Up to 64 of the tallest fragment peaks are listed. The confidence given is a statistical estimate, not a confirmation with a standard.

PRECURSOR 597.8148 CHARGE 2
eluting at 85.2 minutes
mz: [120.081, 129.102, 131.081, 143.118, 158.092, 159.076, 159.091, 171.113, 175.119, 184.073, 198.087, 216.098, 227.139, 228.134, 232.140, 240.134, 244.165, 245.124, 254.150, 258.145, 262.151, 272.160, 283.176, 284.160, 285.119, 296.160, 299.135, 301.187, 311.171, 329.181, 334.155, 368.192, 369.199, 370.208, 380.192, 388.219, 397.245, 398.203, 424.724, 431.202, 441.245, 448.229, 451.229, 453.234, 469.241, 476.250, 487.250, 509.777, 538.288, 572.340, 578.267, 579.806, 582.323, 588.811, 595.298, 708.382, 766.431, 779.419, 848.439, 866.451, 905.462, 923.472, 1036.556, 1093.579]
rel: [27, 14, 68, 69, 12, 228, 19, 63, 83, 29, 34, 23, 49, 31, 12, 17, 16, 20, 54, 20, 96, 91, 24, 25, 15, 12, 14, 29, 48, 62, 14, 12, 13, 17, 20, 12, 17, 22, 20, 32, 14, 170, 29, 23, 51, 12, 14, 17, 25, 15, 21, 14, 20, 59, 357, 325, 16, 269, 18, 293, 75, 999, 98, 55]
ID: TGLGSALFWSR
Chance of being right: 0.99
Mods: none
Formula: C55H83N15O15
Monoisotopic mass: 1193.6193 Da
Error: -3.6 ppm
Share of listed intensity explained: 91%
Backbone bonds with an ion: 10 of 10
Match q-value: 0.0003
Protein's organism: Phaffia rhodozyma
Observed mass: 1193.615 Da
Order not fixed by the main ion series: none
Fragment ions:
ion	m/z
F immonium	120.08
a2	131.08
int GL-CO	143.12
y1-NH3	158.09
b2	159.08
W immonium	159.09
int GL	171.11
y1	175.12
int GSA-H2O	198.09
int GSA	216.10
int GLG	228.13
int LGS-H2O	240.13
a3	244.17
y2-NH3	245.12
b3-H2O	254.15
int LGS	258.15
y2	262.15
b3	272.16
a4	301.19
b4-H2O	311.17
b4	329.18
int FW	334.16
b5-H2O	398.20
y7-H2O++	424.72
y3-NH3	431.20
y3	448.23
y8-H2O++	453.23
b6-H2O	469.24
b6	487.25
y9-H2O++	509.78
y10-H2O++	538.29
y4-NH3	578.27
b7-H2O	582.32
precursor-H2O++	588.81
y4	595.30
y5	708.38
y6	779.42
y7-H2O	848.44
y7	866.45
y8-H2O	905.46
y8	923.47
y9	1036.56
y10	1093.58

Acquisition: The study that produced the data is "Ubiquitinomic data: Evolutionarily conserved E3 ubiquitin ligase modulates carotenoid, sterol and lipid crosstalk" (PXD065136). Organism(s): Phaffia rhodozyma. Conditions of this sample: strain: CBS 6938; material: cells; time: 12 h culture; extract: K-ε-GG ubiquitin remnant peptide enrichment. Enzyme used for proteolysis: trypsin. The instrument in this experiment was Q Exactive HF-X; ions were fragmented by HCD.